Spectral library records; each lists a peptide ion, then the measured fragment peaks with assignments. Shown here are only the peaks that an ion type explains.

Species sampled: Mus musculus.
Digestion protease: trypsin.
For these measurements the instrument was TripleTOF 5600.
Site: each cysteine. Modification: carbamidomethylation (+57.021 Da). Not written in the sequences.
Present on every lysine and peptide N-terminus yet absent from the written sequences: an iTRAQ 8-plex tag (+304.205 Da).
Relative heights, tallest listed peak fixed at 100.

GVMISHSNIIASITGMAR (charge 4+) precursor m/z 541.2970
110.072|70 immonium H
158.089|25 y1-NH3+
175.122|49 y1+
229.128|37 y2-NH3+
362.232|68 b1+
434.213|41 y4+
461.299|52 b2+
518.241|22 y5-NH3+
535.259|100 y5+
592.335|47 b3+
648.344|23 y6+
705.422|37 b4+
735.378|24 y7+
774.443|23 b5-H2O+
792.463|31 b5+
806.426|19 y8+
929.503|28 b6+
998.544|19 b7-H2O+
1102.583|20 a8+
1112.578|53 b8-H2O+
1130.591|72 b8+
1215.672|31 y12-H2O+
Assignment confidence: 99%

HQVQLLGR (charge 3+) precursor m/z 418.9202
101.070|21 immonium Q
110.069|100 immonium H
175.116|40 y1+
215.110|17 y2-NH3+
232.139|28 y2+
305.212|13 whole tag
328.195|13 y3-NH3+
345.224|34 y3+
414.276|38 a1+
442.262|54 b1+
458.309|44 y4+
569.333|24 y5-NH3+
570.323|34 b2+
586.368|61 y5+
685.426|36 y6+
796.470|25 y7-NH3+
Assignment confidence: 90%

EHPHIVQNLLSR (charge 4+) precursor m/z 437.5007
110.069|79 immonium H
158.090|24 y1-NH3+
175.115|51 y1+
207.122|58 int(HP-CO)
235.116|52 int(HP)
245.122|23 y2-NH3+
262.149|53 y2+
348.201|9 int(PHI)
357.221|12 y3-H2O+
375.234|80 y3+
434.249|84 b1+
488.319|24 y4+
543.313|43 a2+
571.311|100 b2+
573.322|10 b7++
585.329|7 y5-NH3+
602.353|15 y5+
668.362|9 b3+
713.401|11 y6-NH3+
743.442|67 b10++
777.424|85 a4+
805.423|12 b4+
890.510|32 a5+
918.498|25 b5+
1017.565|17 b6+
1259.673|8 b8+
Assignment confidence: 99%

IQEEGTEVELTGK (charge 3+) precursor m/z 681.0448
102.054|11 immonium E
141.064|7 int(GT-H2O)
159.076|4 int(GT)
197.127|4 int(LT-H2O)
201.123|8 int(EV-CO)
213.086|6 int(TE-H2O)
215.138|11 int(LT)
229.117|13 int(EV)
231.098|6 int(TE)
241.081|7 int(EE-H2O)
258.109|4 int(QE)
259.091|4 int(EE)
390.299|12 a1+
418.294|78 b1+
451.315|25 y1+
508.337|82 y2+
518.358|5 a2+
546.351|49 b2+
609.383|68 y3+
647.401|7 a3+
675.396|53 b3+
722.467|22 y4+
776.443|5 a4+
804.437|37 b4+
833.502|8 y5-H2O+
851.513|16 y5+
861.458|30 b5+
944.497|38 b6-H2O+
962.505|22 b6+
1073.538|32 b7-H2O+
1091.552|100 b7+
1190.611|23 b8+
1319.663|29 b9+
Assignment confidence: 99%

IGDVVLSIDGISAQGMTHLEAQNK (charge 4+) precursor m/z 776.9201
110.072|11 immonium H
201.122|10 int(LS)
251.149|7 int(HL)
305.208|17 whole tag
380.191|8 int(HLE)
390.302|8 a1+
418.298|36 b1+
451.314|17 y1+
475.316|11 b2+
548.319|7 y2-NH3+
565.350|16 y2+
590.340|88 b3+
661.408|12 a4+
689.414|60 b4+
760.481|7 a5+
764.450|15 y4+
772.397|7 y11-NH3++
788.474|100 b5+
893.487|14 y5+
901.553|30 b6+
944.993|10 y15++
970.599|16 b7-H2O+
988.614|10 b7+
1002.509|9 y16++
1006.569|12 y6+
1143.623|16 y7+
1216.701|9 b9+
1244.700|7 y8+
1273.711|15 b10+
1432.740|8 y10+
1718.880|21 y13+
Assignment confidence: 99%

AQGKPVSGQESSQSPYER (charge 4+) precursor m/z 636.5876
136.078|21 immonium Y
175.117|40 y1+
376.257|39 b1+
504.309|25 b2+
547.253|21 y4-NH3+
561.327|30 b3+
564.278|91 y4+
651.301|57 y5+
762.349|27 y6-NH3+
779.367|36 y6+
866.407|44 y7+
953.413|23 y8+
993.619|100 b4+
1064.470|23 y9-H2O+
1189.750|23 b6+
Assignment confidence: 99%